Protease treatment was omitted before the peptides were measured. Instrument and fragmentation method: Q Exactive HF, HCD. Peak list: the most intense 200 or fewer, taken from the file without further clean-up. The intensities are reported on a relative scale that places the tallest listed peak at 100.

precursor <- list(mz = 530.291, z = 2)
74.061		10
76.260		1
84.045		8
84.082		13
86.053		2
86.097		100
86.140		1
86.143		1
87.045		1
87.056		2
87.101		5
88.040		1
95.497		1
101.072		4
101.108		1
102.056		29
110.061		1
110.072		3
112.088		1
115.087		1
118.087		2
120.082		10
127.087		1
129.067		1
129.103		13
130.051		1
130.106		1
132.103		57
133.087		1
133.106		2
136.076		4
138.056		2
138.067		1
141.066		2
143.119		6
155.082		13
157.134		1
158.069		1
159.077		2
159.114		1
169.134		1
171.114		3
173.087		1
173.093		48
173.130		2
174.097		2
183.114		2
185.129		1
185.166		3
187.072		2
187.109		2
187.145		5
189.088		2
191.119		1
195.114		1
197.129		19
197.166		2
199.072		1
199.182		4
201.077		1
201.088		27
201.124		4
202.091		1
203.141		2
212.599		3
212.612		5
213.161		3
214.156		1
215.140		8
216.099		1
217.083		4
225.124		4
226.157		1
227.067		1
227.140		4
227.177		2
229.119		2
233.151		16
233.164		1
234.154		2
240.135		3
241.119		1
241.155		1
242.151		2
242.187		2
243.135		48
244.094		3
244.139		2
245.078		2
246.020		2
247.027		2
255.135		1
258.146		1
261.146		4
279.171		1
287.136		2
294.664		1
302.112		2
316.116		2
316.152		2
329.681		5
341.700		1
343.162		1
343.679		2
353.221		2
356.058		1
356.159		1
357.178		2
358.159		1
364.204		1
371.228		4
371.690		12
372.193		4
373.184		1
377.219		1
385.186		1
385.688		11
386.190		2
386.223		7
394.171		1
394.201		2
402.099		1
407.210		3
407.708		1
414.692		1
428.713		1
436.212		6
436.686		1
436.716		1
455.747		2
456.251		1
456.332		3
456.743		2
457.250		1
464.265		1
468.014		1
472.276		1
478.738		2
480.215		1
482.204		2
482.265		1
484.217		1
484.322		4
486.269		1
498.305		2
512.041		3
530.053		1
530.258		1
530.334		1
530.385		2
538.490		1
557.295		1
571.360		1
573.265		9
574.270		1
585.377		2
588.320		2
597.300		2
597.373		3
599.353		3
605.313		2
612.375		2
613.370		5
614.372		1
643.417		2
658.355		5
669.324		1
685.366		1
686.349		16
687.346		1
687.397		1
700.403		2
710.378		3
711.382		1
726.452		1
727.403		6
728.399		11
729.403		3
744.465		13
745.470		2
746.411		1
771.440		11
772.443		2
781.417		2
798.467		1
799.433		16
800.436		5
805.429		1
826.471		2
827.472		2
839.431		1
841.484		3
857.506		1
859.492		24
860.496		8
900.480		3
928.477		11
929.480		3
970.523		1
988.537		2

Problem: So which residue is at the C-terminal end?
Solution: L/I (leucine or isoleucine).

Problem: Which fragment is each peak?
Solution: 74.061 imm T, 84.045 imm E-H2O, 86.097 imm L/I, 88.040 imm D, 102.056 imm E, 112.088 imm R-NH3, 132.103 y1, 133.106 y1+i, 173.093 a2, 174.097 a2+i, 189.088 int(DT-CO), 199.072 int(DT-H2O), 199.182 int(LI-CO), 201.088 b2, 202.091 b2+i, 217.083 int(DT), 227.067 int(ED-H2O), 227.177 int(LI), 243.135 y2-H2O, 244.139 y2-H2O+i, 245.078 int(ED), 261.146 y2, 287.136 b5²⁺, 316.116 b3, 343.679 b6²⁺, 373.184 int(DTR), 486.269 int(DTRL), 573.265 b5, 574.270 b5+i, 643.417 y5, 658.355 a6, 669.324 b6-NH3, 686.349 b6, 687.346 b6+i, 726.452 y6-H2O, 744.465 y6, 745.470 y6+i, 771.440 a7, 772.443 a7+i, 781.417 b7-H2O, 799.433 b7, 800.436 b7+i, 841.484 y7-H2O, 859.492 y7, 860.496 y7+i, 900.480 a8, 928.477 b8, 929.480 b8+i, 970.523 y8-H2O, 988.537 y8

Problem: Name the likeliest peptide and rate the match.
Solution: AEDTRLIEL
Match confidence: confident
Alternative assignments: -

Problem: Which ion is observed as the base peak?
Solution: The peak at m/z 86.097 is the ion imm L/I, which here means the immonium ion of leucine or isoleucine.

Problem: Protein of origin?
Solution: DENN domain-containing protein 4C (DENND4C, Q5VZ89), residues 669 to 677.